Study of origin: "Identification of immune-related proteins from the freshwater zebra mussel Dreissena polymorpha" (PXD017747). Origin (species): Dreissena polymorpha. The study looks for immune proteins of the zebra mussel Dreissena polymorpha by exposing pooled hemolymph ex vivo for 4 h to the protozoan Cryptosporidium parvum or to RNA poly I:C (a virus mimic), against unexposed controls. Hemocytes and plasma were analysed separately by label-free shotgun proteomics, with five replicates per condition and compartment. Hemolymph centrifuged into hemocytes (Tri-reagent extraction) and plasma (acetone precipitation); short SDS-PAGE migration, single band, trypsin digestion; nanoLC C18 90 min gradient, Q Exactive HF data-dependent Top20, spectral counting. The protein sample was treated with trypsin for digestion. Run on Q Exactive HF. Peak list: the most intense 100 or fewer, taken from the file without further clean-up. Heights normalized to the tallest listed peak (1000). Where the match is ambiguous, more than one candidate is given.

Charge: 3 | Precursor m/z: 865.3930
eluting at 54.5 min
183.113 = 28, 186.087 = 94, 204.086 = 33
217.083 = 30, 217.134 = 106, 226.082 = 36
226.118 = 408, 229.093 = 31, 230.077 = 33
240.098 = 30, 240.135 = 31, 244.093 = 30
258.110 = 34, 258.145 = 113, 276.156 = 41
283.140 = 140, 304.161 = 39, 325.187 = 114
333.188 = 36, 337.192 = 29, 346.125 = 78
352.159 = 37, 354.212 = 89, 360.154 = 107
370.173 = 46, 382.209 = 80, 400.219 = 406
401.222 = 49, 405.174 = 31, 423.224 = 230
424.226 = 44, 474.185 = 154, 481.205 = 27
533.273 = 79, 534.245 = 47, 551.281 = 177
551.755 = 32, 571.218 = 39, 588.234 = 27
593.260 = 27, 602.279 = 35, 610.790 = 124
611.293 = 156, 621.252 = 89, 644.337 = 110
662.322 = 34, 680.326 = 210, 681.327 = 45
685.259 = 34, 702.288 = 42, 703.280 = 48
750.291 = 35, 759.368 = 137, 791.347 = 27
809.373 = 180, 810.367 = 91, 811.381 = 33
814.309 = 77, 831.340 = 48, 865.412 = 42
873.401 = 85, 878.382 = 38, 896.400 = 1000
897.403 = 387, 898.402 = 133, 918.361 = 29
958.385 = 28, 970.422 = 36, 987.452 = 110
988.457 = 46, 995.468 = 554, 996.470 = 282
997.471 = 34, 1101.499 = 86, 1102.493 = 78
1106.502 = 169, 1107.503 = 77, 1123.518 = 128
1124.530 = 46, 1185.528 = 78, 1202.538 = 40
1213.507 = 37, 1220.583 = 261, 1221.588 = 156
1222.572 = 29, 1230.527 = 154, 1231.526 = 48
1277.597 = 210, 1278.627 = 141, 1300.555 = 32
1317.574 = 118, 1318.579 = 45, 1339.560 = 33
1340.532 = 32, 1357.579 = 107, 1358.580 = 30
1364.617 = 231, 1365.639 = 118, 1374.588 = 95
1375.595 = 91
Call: KVGDPFDNNNESGPQVSEEQFEK
Certainty: 0.99
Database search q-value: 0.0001
Protein: Aldehyde dehydrogenase (DPMN_143499, A0A9D4GH85)
Protein positions: 326-348
Taxon: Dreissena polymorpha
Measured neutral mass: 2593.157 Da
Residues whose order the peaks leave open: K1-D4, P5-F6, E22-K23
Ion assignments: 217.08 int ES | 226.08 int NE-H2O | 226.12 int PQ | 229.09 int NN | 230.08 int DN | 240.10 int EQ-H2O | 240.14 b5-H2O 2+ | 244.09 int NE | 258.11 int EQ | 258.15 y2-H2O | 276.16 y2 | 283.14 int GPQ | 325.19 int PQV | 346.13 int SEE | 360.15 int DPF | 370.17 int SGPQ | 382.21 b4-H2O | 400.22 b4 | 401.22 b4 isotope | 405.17 int EQF | 423.22 y3 | 424.23 y3 isotope | 474.19 int SEEQ | 533.27 y4-H2O | 551.28 y4 | 602.28 y10-NH3 2+ | 610.79 y10 2+ | 611.29 y10 2+ isotope | 644.34 b6 | 662.32 y5-H2O | 680.33 y5 | 681.33 y5 isotope | 702.29 int PFDNNN | 759.37 b7 | 791.35 y6-H2O | 809.37 y6 | 873.40 b8 | 878.38 y7-H2O | 896.40 y7 | 897.40 y7 isotope | 898.40 y7 2nd isotope | 970.42 b9-NH3 | 987.45 b9 | 988.46 b9 isotope | 995.47 y8 | 996.47 y8 isotope | 997.47 y8 2nd isotope | 1101.50 b10 | 1102.49 b10 isotope | 1106.50 y9-NH3 | 1107.50 y9-NH3 isotope | 1123.52 y9 | 1124.53 y9 isotope | 1202.54 a11 | 1213.51 b11-NH3 | 1220.58 y10 | 1221.59 y10 isotope | 1230.53 b11 | 1231.53 b11 isotope | 1277.60 y11 | 1300.56 b12-NH3 | 1317.57 b12 | 1318.58 b12 isotope | 1357.58 b13-NH3 | 1358.58 b13-NH3 isotope | 1364.62 y12 | 1374.59 b13 | 1375.60 b13 isotope